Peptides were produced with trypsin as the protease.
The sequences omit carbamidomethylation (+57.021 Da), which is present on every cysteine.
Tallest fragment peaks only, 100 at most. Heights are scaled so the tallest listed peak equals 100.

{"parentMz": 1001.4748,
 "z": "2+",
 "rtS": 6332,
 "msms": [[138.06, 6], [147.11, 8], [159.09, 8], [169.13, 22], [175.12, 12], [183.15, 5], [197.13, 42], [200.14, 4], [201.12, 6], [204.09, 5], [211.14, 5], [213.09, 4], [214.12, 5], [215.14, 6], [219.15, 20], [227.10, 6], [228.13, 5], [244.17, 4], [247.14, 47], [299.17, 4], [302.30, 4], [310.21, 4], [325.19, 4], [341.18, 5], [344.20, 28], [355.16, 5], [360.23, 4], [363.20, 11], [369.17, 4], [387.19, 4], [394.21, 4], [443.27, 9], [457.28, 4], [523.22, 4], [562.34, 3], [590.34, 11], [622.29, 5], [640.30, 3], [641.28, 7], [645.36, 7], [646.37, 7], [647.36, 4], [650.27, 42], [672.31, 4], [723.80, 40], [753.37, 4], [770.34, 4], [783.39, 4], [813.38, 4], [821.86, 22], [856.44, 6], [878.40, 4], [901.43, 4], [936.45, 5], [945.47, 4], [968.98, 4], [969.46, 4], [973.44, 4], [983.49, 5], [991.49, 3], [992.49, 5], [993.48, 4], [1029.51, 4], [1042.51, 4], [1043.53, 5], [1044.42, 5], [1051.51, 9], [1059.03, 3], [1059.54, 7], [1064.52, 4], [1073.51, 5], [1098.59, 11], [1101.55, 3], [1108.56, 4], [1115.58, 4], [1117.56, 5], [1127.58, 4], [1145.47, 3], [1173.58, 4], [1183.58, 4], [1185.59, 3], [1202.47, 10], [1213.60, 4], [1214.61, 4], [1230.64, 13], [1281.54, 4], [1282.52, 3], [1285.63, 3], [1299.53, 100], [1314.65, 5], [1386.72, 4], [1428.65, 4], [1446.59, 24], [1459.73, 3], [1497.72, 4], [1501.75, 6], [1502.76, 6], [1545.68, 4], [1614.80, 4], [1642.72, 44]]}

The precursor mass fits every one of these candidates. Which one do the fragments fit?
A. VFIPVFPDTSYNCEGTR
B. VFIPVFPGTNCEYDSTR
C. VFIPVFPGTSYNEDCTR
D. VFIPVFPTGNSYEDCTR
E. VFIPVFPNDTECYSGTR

VFIPVFPGTNCEYDSTR, listed as B. Totals of matched b and y ions: 13 for A, 17 for B, 15 for C, 14 for D and 13 for E.

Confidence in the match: 99%
Peaks accounted for: 169.13 [int. PV-CO] | 175.12 [y1] | 183.15 [int. IP-CO] | 197.13 [int. PV] | 211.14 [int. IP] | 219.15 [a2] | 247.14 [b2] | 310.21 [int. IPV] | 344.20 [int. PVF] | 360.23 [b3] | 363.20 [y3] | 457.28 [b4] | 650.27 [y11 2+] | 723.80 [y12 2+] | 770.34 [y6] | 821.86 [y14 2+] | 878.40 [y15 2+] | 1044.42 [y8] | 1145.47 [y9] | 1202.47 [y10] | 1214.61 [b11-H2O] | 1281.54 [y11-H2O] | 1282.52 [y11-NH3] | 1299.53 [y11] | 1446.59 [y12] | 1545.68 [y13] | 1642.72 [y14]